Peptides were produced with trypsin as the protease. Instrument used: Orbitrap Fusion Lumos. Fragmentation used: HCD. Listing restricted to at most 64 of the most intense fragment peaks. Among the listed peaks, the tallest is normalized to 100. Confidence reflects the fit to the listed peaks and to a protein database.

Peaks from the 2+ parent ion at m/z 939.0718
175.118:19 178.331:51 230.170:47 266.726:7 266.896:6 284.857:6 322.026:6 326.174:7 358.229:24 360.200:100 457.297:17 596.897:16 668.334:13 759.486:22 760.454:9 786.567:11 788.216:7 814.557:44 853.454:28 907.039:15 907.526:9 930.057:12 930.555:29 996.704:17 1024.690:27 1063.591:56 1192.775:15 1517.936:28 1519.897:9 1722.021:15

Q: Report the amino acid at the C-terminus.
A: Arginine, R.

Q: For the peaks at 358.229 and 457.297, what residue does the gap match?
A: Peak-to-peak difference 99.068; matches valine (V), residue mass 99.068.

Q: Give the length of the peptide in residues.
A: 13 amino acid residues.

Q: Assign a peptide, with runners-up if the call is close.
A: [TMT6plex]-QVK[TMT6plex]PLPAPLDGQR (confidence 0.99)

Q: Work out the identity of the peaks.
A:
- y1 +R, 175.118
- y3 +GQ, 360.200
- y8, 853.454
- y10 +PL, 1063.591
- y12 +VK[TMT6plex], 1519.897
- y12^2, 760.454
- b1 +[TMT6plex]-Q, 358.229
- b2 +V, 457.297
- b3 +K[TMT6plex], 814.557
- b5 +PL, 1024.690
- b7 +PA, 1192.775
- b7^2, 596.897
- b10 +PLD, 1517.936
- b10^2, 759.486
- y6-NH3, 668.334
- a3, 786.567
- a5, 996.704
- precursor-H2O^2, 930.057
- precursor-NH3^2, 930.555
- whole tag, 230.170

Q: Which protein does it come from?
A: U4/U6 small nuclear ribonucleoprotein Prp31 (PRPF31, Q8WWY3), residues 339 to 351.